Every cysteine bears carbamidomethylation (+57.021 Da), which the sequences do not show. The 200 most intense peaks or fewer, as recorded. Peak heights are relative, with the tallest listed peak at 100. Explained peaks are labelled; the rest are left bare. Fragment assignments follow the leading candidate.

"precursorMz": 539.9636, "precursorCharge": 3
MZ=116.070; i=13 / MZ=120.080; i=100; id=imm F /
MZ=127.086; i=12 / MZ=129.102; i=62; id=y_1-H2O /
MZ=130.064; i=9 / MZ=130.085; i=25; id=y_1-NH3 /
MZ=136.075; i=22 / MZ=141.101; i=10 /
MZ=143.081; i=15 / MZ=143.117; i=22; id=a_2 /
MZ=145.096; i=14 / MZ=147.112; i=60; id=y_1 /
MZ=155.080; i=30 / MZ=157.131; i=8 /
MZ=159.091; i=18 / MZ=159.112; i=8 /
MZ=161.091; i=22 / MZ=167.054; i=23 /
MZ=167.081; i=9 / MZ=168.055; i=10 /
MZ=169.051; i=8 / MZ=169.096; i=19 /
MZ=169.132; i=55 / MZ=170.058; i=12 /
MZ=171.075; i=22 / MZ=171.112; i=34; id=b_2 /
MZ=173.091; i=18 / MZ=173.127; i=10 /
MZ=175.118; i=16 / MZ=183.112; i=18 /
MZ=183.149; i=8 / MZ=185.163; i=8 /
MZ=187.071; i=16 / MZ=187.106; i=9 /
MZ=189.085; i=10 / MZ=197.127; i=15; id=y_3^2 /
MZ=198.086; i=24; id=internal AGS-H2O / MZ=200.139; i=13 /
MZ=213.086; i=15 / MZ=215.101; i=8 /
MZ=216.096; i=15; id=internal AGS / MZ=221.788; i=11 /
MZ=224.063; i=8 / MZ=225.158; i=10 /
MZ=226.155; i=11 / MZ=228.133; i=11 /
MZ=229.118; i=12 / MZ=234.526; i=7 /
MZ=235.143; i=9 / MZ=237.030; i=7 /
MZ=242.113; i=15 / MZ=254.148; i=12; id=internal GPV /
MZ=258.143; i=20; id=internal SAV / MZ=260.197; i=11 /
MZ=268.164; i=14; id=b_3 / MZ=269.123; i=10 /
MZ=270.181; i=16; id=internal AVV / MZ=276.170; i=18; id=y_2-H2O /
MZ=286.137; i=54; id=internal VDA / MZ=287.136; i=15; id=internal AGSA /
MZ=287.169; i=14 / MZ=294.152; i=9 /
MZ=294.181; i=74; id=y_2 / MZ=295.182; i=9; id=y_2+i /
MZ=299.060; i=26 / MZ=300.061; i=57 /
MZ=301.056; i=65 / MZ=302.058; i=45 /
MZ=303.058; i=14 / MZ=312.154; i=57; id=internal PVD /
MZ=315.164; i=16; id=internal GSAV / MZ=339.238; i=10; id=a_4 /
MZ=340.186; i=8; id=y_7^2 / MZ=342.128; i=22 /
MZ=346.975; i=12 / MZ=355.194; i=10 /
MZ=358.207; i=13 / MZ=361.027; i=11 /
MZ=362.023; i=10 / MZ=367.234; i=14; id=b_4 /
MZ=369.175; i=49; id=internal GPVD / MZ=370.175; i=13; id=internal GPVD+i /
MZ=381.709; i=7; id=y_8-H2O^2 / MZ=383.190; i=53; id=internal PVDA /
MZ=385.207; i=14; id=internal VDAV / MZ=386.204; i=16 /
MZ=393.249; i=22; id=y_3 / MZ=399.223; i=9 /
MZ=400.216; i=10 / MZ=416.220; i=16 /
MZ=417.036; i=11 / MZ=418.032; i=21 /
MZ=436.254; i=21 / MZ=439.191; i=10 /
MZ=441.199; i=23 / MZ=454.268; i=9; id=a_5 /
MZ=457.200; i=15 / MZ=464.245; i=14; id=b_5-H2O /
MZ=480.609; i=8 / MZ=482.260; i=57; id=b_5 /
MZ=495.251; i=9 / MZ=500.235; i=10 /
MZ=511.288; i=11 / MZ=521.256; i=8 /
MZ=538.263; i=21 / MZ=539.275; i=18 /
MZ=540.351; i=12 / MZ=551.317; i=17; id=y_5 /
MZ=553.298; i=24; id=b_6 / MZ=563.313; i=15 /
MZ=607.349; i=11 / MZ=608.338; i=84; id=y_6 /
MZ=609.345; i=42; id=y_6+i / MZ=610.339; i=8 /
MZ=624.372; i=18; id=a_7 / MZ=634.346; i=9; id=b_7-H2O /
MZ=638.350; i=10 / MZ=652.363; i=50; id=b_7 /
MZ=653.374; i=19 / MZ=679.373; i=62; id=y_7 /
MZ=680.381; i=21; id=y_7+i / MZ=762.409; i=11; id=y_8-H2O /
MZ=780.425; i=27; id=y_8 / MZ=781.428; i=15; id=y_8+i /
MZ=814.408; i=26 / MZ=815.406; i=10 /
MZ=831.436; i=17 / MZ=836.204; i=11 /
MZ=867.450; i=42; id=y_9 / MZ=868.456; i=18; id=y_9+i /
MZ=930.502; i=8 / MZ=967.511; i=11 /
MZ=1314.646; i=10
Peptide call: LGPVDAVVSTAGSAVFK
Conf.: 99%
Modifications: none
Precursor mass error: -5.2 ppm
Intensity explained: 51%
Bond coverage: 14 of 16
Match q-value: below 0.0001
From protein: Aklaviketone reductase (NITMOv2_2254, A0A0K2GCI7)
Location: 53-69
Neutral mass: 1616.869 Da
Order taken from the database: L1-G2, S13-A14

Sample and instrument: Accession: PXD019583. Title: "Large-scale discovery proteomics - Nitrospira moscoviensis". This sample is of Nitrospira moscoviensis origin. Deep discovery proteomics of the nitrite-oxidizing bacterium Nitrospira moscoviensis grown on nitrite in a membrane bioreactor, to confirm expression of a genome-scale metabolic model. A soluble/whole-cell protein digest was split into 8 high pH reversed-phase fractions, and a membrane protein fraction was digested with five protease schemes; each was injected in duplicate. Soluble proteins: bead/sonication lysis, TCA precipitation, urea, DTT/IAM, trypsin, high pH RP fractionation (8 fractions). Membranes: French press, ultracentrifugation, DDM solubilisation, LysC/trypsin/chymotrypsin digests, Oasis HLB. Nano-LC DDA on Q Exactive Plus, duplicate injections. The sample: run type: fraction series; strain: M-1; genome: NZ_CP011801.1; material: cells; medium: NOB mineral salts medium with nitrite; setting: membrane bioreactor, steady state; extract: soluble protein fraction, high pH reversed-phase fractionated; fraction: high pH fraction 6. The peptides come from proteins digested with trypsin.